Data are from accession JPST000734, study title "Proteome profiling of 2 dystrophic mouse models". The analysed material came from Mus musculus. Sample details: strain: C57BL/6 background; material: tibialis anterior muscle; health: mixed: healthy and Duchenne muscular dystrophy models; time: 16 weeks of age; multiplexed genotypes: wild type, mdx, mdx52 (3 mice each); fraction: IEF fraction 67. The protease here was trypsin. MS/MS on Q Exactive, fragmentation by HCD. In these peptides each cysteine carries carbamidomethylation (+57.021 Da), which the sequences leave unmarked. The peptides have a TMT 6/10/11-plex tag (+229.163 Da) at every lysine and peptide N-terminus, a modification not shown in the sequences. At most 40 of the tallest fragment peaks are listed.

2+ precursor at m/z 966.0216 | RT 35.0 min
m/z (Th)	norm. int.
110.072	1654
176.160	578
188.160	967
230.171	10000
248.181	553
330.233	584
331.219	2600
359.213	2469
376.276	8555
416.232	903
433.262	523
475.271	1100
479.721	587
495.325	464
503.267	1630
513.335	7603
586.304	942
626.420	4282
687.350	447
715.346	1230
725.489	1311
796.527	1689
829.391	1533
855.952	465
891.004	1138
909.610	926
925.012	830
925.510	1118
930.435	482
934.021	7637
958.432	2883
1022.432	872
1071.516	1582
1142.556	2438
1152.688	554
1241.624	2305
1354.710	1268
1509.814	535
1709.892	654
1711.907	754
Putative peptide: EGSM[+15.9949]ENEIAVLHK
Conf.: 99%
Not ruled out: none in contention
Mods: oxidation on M4
Elemental formula: C77[13C]8H141N19[15N]2O27S
Theoretical neutral mass: 1930.0236 Da
Precursor mass error: +2.6 ppm
Explained intensity: 87%
Cleavages seen: 10 of 12
Protein match: Calcium/calmodulin-dependent protein kinase type 1 (Camk1, Q91YS8)
Protein's organism: Mus musculus
Order not fixed by the main ion series: M4-E5, N6-E7
Assignments:
  230.171 whole tag
  376.276 y1
  934.021 prec-CH4SO++
  513.335 y2
  626.420 y3
  958.432 b7-CH4SO
  331.219 a1
  359.213 b1
  1142.556 b9-CH4SO
  1241.624 b10-CH4SO
  796.527 y5
  110.072 immonium H
  503.267 b3
  1071.516 b8-CH4SO
  829.391 b6-CH4SO
  725.489 y4
  1354.710 b11-CH4SO
  715.346 b5-CH4SO
  475.271 a3
  586.304 b4-CH4SO
  909.610 y6
  416.232 b2
  1022.432 b7
  1152.688 y8
  495.325 y2-H2O